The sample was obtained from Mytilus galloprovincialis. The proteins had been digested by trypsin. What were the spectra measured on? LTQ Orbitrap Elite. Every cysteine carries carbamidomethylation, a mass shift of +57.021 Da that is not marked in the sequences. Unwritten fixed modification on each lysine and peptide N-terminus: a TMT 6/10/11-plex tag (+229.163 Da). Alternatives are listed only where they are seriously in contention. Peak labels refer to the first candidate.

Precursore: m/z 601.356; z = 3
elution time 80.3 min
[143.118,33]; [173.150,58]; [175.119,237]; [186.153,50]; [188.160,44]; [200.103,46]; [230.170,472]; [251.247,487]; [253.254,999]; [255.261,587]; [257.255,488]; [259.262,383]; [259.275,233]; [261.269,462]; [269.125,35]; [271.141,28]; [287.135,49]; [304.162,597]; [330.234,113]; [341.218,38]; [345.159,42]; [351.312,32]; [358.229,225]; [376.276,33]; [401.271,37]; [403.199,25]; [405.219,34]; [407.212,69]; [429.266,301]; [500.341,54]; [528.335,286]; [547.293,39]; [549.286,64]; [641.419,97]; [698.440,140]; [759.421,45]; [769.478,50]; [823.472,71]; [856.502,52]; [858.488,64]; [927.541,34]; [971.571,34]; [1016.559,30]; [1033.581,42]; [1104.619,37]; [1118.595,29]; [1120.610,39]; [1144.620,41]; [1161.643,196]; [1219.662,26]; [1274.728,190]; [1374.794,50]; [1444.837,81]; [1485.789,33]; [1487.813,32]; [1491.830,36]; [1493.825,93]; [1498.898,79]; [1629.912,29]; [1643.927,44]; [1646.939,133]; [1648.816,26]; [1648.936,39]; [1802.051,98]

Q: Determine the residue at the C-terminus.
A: Arginine [R].

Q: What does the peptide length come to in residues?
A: Residue count: 13.

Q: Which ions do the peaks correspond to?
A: 175.119 [y1]; 230.170 [tag ion]; 287.135 [y2-NH3]; 304.162 [y2]; 330.234 [a1]; 341.218 [AVLG internal]; 358.229 [b1]; 401.271 [a2]; 429.266 [b2]; 500.341 [a3]; 528.335 [b3]; 641.419 [b4]; 698.440 [b5]; 759.421 [y4-NH3]; 769.478 [b6]; 856.502 [b7]; 858.488 [y5-NH3]; 927.541 [b8]; 1016.559 [y7-NH3]; 1033.581 [y7]; 1104.619 [y8]; 1144.620 [y9-NH3]; 1161.643 [y9]; 1274.728 [y10]; 1444.837 [y12]; 1498.898 [b11]; 1802.051 [parent]

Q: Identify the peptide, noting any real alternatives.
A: QAVLGASAVKDER (confidence 99%)

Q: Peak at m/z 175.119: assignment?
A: At m/z 175.119 the ion is y1, which denotes the last residue (R), charge 1+.

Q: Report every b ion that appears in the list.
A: b1, b2, b3, b4, b5, b6, b7, b8 and b11.

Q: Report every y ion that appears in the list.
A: y1, y2, y7, y8, y9, y10 and y12.